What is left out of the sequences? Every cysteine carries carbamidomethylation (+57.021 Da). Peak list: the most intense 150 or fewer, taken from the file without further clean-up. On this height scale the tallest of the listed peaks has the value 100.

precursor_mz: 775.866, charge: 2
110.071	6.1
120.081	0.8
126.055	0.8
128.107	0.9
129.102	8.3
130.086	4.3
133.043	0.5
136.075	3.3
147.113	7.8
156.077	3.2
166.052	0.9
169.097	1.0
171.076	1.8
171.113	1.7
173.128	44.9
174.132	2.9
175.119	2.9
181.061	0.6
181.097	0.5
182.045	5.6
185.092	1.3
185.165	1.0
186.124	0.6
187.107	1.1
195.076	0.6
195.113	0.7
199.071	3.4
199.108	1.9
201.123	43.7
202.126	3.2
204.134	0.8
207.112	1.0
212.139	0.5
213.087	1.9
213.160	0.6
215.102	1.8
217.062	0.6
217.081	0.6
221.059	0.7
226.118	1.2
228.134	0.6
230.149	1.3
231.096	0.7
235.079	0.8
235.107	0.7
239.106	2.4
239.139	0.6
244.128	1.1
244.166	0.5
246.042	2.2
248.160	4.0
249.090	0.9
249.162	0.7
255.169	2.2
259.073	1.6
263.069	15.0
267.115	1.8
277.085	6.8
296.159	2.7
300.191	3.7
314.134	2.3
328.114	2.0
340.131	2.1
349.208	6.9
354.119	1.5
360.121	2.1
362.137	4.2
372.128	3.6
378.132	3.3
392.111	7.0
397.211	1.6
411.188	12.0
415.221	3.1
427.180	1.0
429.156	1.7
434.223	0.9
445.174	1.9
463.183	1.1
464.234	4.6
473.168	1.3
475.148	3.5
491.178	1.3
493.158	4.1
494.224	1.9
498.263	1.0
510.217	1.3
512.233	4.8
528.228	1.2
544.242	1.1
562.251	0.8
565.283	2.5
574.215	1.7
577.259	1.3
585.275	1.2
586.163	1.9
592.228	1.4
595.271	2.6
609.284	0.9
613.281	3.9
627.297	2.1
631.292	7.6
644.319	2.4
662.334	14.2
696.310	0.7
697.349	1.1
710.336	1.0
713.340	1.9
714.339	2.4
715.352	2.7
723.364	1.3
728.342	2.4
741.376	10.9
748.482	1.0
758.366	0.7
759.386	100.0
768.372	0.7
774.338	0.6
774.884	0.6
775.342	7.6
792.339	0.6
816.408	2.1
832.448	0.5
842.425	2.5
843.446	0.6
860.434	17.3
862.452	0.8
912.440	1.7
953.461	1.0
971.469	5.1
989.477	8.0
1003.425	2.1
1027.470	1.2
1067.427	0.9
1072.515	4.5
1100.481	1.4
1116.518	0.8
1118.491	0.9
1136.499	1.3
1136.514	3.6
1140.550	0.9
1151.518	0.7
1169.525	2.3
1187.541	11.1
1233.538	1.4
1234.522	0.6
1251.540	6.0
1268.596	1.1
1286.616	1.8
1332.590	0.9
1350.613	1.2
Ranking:
  SLVDM[Oxidation]ETPPTDTTK	99%
Modified residues: oxidation on M5
Molecular formula: C64H107N15O27S
Theoretical neutral mass: 1549.7182 Da
Matched intensity: 76%
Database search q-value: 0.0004
Precursor neutral mass: 1549.717 Da
Order not shown by the fragments: S1-L2
Peak assignments: 147.113 (y1) | 248.160 (y2) | 349.208 (y3) | 464.234 (y4) | 565.283 (y5) | 662.334 (y6) | 759.386 (y7) | 860.434 (y8) | 989.477 (y9) | 1136.514 (y10) | 1251.540 (y11) | 1350.613 (y12) | 201.123 (b2) | 300.191 (b3) | 415.221 (b4) | 562.251 (b5) | 792.339 (b7) | 129.102 (y1-H2O) | 130.086 (y1-NH3) | 230.149 (y2-H2O) | 644.319 (y6-H2O) | 741.376 (y7-H2O) | 842.425 (y8-H2O) | 971.469 (y9-H2O) | 1072.515 (y10-CH4SO) | 1187.541 (y11-CH4SO) | 1233.538 (y11-H2O) | 1234.522 (y11-NH3) | 1286.616 (y12-CH4SO) | 1332.590 (y12-H2O) | 397.211 (b4-H2O) | 544.242 (b5-H2O) | 627.297 (b6-CH4SO) | 728.342 (b7-CH4SO) | 173.128 (a2) | 171.113 (int TP-CO) | 181.097 (int TP-H2O) | 185.165 (int LV-CO) | 187.107 (int VD-CO) | 195.113 (int PP) | 199.071 (int TD-H2O) | 199.108 (int TP) | 213.087 (int ET-H2O) | 213.160 (int LV) | 215.102 (int VD) | 217.081 (int TD) | 231.096 (int ET) | 249.090 (int M[Oxidation]E-CO) | 259.073 (int M[Oxidation]E-H2O) | 263.069 (int DM[Oxidation]) | 277.085 (int M[Oxidation]E) | 296.159 (int TPP) | 314.134 (int PTD) | 360.121 (int M[Oxidation]ET-H2O) | 362.137 (int VDM[Oxidation]) | 378.132 (int M[Oxidation]ET) | 392.111 (int DM[Oxidation]E) | 411.188 (int PPTD) | 491.178 (int VDM[Oxidation]E) | 493.158 (int DM[Oxidation]ET) | 512.233 (int PPTDT) | 613.281 (int PPTDTT) | 174.132 (a2 isotope) | 202.126 (b2 isotope) | 249.162 (y2 isotope)

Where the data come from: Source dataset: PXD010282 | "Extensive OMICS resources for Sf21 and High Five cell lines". Species in the dataset: Spodoptera frugiperda and Trichoplusia ni. Conditions of this sample: strain: Sf21; material: cells; extract: tryptic peptides, high pH reversed-phase prefractionated; method: MaxQuant Andromeda peak list, HCD FTMS. enzyme=trypsin. The peak lists were processed by MaxQuant, which moves fragments of known charge to their 1+ m/z.